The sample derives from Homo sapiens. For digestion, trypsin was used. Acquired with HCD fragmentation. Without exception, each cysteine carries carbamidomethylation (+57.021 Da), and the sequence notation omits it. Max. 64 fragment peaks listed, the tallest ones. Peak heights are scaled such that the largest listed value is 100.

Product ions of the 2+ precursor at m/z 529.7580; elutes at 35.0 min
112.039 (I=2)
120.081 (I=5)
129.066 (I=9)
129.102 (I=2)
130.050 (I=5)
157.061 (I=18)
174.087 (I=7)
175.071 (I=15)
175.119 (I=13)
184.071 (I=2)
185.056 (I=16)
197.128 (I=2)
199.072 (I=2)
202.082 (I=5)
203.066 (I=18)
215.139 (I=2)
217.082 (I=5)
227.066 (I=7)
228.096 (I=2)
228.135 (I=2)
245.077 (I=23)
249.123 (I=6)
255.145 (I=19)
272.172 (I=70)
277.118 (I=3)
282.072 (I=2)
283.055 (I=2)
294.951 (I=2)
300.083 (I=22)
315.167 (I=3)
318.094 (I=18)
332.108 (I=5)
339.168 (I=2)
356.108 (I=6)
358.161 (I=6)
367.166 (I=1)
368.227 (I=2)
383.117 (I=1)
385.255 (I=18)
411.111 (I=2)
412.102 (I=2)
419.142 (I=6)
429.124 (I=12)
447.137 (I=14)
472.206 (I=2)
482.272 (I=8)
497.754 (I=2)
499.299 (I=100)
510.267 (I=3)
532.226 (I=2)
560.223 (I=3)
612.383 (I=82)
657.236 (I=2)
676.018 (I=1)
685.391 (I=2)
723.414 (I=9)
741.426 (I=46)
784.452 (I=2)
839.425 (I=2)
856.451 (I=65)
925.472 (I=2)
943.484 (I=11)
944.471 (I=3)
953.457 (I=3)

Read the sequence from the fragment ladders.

At charge 2+, a precursor m/z of 529.7580 gives a neutral mass of 1057.501 Da.

The y series goes from the C-terminus, and its starting value is water plus a proton (19.018):
y1 175.119: +156.101 = R
y2 272.172: +97.053 = P
y3 385.255: +113.083 = L/I
y4 499.299: +114.044 = N
y5 612.383: +113.084 = L/I
y6 741.426: +129.043 = E
y7 856.451: +115.025 = D
y8 943.484: +87.033 = S
End of the y ladder to MH+: 115.02 = a mass that would fit D

b series, read from the N-terminus, starting from a proton (1.007):
b2 203.066: +202.059 = possibly A + M, or D + S
b3 318.094: +115.028 = D
b4 447.137: +129.043 = E
b5 560.223: +113.086 = L/I

These singly charged ions give only part of the sequence: [115.02 Da]SDELNLPR. Read L as L or I.

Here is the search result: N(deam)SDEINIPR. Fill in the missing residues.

115.02: N(deam), 115.027 by calculation
Calculated mass 1057.504 Da; observed 1057.501 Da.

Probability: 99%
Fragment annotation:
175.071,a2
175.119,y1
185.056,b2-H2O
203.066,b2
217.082,internal-DE-CO
227.066,internal-DE-H2O
228.135,internal-IN
245.077,internal-DE
255.145,y2-NH3
272.172,y2
300.083,b3-H2O
318.094,b3
332.108,internal-SDE
358.161,internal-DEI
368.227,y3-NH3
385.255,y3
419.142,a4
429.124,b4-H2O
447.137,b4
472.206,internal-DEIN
482.272,y4-NH3
499.299,y4
532.226,a5
560.223,b5
612.383,y5
657.236,b6-NH3
723.414,y6-H2O
741.426,y6
839.425,y7-NH3
856.451,y7
925.472,y8-H2O
943.484,y8